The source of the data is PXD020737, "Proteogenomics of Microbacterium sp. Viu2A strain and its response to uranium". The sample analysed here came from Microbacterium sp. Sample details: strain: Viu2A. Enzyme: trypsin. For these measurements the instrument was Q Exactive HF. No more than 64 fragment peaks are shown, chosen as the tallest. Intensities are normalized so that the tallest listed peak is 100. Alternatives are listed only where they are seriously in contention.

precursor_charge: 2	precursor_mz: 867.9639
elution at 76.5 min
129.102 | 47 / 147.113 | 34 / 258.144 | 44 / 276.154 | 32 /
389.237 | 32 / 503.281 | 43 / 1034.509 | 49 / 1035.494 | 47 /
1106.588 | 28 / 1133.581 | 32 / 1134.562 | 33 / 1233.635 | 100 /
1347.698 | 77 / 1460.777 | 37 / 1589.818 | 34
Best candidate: NPFRVEYQVVNLEK [strong]
Modifications: none
Molecular formula: C79H123N21O23
Precursor mass error: +1.8 ppm
Bond coverage: 6 of 13
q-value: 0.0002
Precursor neutral mass: 1733.913 Da
Stretches of unproven order: N1-Q8
Fragment ions: 147.113 = y1; 276.154 = y2; 389.237 = y3; 503.281 = y4; 1034.509 = b8; 1133.581 = b9; 129.102 = y1-H2O; 258.144 = y2-H2O